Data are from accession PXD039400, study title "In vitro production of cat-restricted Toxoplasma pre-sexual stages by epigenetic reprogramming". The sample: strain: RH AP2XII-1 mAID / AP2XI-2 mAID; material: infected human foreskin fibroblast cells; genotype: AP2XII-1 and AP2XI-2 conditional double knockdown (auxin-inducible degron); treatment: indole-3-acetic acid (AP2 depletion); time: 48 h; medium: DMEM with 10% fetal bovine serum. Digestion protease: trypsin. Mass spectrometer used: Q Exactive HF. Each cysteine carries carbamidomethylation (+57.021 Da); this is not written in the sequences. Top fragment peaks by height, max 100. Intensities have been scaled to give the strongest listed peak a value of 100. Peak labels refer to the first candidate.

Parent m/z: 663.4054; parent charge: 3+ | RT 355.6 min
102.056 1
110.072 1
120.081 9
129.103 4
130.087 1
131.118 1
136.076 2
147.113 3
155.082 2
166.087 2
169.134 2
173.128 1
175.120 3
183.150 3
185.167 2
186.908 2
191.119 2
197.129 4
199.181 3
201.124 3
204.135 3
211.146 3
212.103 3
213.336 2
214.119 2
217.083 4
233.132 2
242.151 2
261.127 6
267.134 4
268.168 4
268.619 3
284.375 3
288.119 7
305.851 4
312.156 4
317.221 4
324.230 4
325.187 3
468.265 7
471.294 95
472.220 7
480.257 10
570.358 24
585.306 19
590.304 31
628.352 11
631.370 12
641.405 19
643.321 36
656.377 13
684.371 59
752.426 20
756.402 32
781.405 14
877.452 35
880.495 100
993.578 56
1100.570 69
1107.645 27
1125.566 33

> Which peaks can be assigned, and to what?
129.103 (y1-H2O), 130.087 (y1-NH3), 136.076 (Imm-Y), 147.113 (y1), 155.082 (int PG), 169.134 (a2), 183.150 (int IP-CO), 197.129 (b2), 204.135 (y2), 211.146 (int IP), 212.103 (int PN), 242.151 (int LQ), 268.168 (int AVP), 317.221 (y3), 325.187 (int AVPG), 471.294 (y5), 472.220 (int PNPY), 570.358 (y6), 585.306 (int PNPYI), 641.405 (y7), 656.377 (a6), 684.371 (b6), 752.426 (y8-NH3), 880.495 (b8), 993.578 (b9)

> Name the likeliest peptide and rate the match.
  VPNPYIPVLLLQAVPGLGK [firm]